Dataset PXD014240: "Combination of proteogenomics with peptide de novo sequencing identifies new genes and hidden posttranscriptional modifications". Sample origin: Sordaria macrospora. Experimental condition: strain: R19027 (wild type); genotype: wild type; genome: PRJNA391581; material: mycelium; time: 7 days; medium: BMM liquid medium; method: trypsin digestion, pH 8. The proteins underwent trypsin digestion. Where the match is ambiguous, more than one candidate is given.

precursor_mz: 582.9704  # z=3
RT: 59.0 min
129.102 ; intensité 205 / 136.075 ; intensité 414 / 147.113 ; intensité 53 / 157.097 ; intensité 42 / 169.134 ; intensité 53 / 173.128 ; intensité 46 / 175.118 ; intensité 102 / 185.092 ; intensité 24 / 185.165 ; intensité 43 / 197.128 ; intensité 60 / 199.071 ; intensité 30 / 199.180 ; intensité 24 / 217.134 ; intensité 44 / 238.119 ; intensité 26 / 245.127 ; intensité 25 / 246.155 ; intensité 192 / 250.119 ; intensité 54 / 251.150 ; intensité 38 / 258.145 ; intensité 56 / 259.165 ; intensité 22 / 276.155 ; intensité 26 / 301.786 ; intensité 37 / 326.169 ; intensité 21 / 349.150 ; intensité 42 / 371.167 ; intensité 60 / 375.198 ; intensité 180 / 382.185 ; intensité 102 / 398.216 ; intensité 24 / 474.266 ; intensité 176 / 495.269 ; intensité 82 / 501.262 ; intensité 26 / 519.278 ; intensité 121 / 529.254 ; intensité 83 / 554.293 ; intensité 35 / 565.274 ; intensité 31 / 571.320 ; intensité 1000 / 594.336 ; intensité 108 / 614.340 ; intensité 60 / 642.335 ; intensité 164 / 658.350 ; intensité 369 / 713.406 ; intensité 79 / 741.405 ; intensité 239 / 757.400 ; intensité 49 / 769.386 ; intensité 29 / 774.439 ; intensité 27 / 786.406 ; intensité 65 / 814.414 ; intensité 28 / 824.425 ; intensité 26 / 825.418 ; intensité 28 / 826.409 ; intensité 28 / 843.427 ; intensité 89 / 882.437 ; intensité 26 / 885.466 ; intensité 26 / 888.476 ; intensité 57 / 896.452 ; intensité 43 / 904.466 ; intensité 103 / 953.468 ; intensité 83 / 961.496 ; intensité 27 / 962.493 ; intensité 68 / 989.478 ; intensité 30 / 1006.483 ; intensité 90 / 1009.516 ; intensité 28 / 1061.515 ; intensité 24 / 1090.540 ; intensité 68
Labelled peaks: 175.12 = y1 +R | 246.16 = y2 +A | 375.20 = y3 +E | 474.27 = y4 +V | 571.32 = y5 +P | 658.35 = y6 +S | 786.41 = y7 +Q | 843.43 = y8 +G | 1006.48 = y9 +Y | 245.13 = b2 +FP | 529.25 = b4 +FH | 642.34 = b5 +L | 741.41 = b6 +V | 904.47 = b7 +Y | 961.50 = b8 +G | 554.29 = y5-NH3 | 769.39 = y7-NH3 | 825.42 = y8-H2O | 826.41 = y8-NH3 | 989.48 = y9-NH3 | 217.13 = a2 | 501.26 = a4 | 614.34 = a5 | 157.10 = SP-CO internal | 169.13 = PV-CO internal | 185.09 = SP internal | 197.13 = PV internal | 251.15 = HL internal | 326.17 = PVE internal | 349.15 = YGQ internal | 382.19 = PFH internal | 398.22 = FHL internal | 495.27 = PFHL internal | 594.34 = PFHLV internal | 757.40 = PFHLVY internal | 136.08 = immonium Y
Assignment: FPFHLVYGQSPVEAR (very high)
Modifications: none | Chemical formula: C83H119N21O21 | Bond coverage: 12 of 14 | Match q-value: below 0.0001 | Protein match: VOC domain-containing protein (SMACR_03010, A0A8S8ZFN0) | Residues: 123-137 | Precursor neutral mass: 1745.889 Da | Order not shown by the fragments: F1-P2, F3-H4